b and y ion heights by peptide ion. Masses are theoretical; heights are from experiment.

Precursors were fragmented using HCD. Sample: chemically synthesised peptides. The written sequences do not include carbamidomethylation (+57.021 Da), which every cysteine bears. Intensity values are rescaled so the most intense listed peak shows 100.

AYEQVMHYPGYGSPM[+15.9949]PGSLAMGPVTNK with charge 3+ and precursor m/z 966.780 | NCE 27
147.113 11 y1
235.108 11 b2
261.156 11 y2
362.203 28 y3
558.325 17 y5
586.311 50 y12++
591.277 6 b5
615.346 44 y6
708.355 72 y14++
746.387 28 y7
817.424 28 y8
859.377 17 b7
930.508 17 y9
1022.440 50 b8
1074.561 6 y11
1076.977 11 b20++
1119.493 6 b9
1171.614 100 y12
1176.514 11 b10
1318.649 6 y13
1339.578 17 b11
1415.702 11 y14
1483.631 28 b13

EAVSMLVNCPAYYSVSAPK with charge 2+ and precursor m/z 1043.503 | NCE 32
147.113 6 y1
201.087 31 b2
244.166 56 y2
300.155 15 b3
315.203 10 y3
387.187 14 b4
402.235 38 y4
501.303 14 y5
518.228 19 b5
588.335 36 y6
621.795 3 y11++
631.312 41 b6
728.350 6 y13++
730.380 10 b7
751.398 29 y7
844.423 2 b8
914.462 17 y8
985.499 6 y9
1004.454 8 b9
1082.552 100 y10
1242.582 38 y11
1356.625 72 y12
1455.694 36 y13
1568.778 14 y14

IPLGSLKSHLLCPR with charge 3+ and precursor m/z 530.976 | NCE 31
175.119 4 y1
211.144 29 b2
272.172 5 y2
398.218 5 y6++
432.202 11 y3
441.734 5 y7++
467.279 9 b9++
468.282 4 b5
505.782 7 y8++
523.821 4 b10++
545.286 22 y4
562.324 5 y9++
605.840 9 y10++
634.351 100 y11++
658.370 15 y5
690.893 80 y12++
739.419 55 y13++
795.429 7 y6
882.461 15 y7
1010.556 4 y8